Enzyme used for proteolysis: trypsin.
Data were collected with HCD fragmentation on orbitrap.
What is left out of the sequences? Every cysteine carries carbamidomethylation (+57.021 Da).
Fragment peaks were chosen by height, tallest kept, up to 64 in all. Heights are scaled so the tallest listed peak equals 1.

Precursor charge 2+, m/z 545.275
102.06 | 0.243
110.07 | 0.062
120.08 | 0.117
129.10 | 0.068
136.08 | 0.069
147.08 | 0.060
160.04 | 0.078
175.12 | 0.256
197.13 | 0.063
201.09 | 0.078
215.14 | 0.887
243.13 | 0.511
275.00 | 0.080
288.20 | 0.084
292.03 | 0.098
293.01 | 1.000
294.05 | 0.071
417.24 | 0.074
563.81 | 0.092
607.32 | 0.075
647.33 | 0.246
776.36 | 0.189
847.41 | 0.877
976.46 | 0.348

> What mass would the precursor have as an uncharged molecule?
With 1.00728 as the proton mass, (m/z − 1.00728) × 2 = 1088.535 Da.

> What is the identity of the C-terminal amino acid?
Arginine, R.

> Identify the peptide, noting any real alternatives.
IEAETEELR (firm)

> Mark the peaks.
102.06 is imm(E), 175.12 is y1+, 201.09 is int EA, 215.14 is a2+, 243.13 is b2+, 288.20 is y2+, 417.24 is y3+, 647.33 is y5+, 847.41 is y7+, 976.46 is y8+